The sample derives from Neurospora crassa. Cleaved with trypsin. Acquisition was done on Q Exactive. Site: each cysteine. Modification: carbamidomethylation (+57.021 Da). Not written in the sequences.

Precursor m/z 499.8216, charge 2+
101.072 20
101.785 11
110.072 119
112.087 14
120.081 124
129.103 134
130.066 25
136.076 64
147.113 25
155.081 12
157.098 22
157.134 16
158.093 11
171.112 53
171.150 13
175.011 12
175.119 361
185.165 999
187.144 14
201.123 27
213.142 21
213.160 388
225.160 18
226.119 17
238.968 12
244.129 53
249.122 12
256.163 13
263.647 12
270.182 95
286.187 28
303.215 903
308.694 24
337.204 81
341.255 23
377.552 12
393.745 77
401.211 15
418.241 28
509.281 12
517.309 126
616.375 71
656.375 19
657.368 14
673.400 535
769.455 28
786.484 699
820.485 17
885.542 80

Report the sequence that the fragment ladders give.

The 2+ precursor ion, m/z 499.8216, has neutral mass 997.629 Da.

y ladder, starting at 19.018 for water plus a proton, read from the C-terminus:
y1 175.119: +156.101 = R
y2 303.215: +128.096 = K
y3 418.241: +115.026 = D
y4 517.309: +99.068 = V
y5 616.375: +99.066 = V
y6 673.400: +57.025 = G
y7 786.484: +113.084 = L/I
Remainder from the last y ion to MH+: 212.15 = perhaps L/I + V (order unknown)

Combined: [gap 212.15]LGVVDKR. These steps give only the mass of each gap. Leu and Ile weigh the same, so both are written L.

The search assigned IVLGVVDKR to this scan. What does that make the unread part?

IV weighs 212.152, for the gap of 212.15.
The peptide's calculated mass is 997.628 Da.

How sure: 0.99
Peak identities: imm(R-NH3) = 112.09 | int(GV-CO) = 129.10 | int(GV) = 157.10 | y1-NH3 = 158.09 | int(LG) = 171.11 | y1 = 175.12 | a2 = 185.17 | b2 = 213.16 | int(DK) = 244.13 | int(VLG) = 270.18 | y2-NH3 = 286.19 | y2 = 303.22 | y5²⁺ = 308.69 | y6²⁺ = 337.20 | y7²⁺ = 393.75 | y3-NH3 = 401.21 | y3 = 418.24 | y4 = 517.31 | y5 = 616.38 | y6-NH3 = 656.38 | y6 = 673.40 | y7-NH3 = 769.46 | y7 = 786.48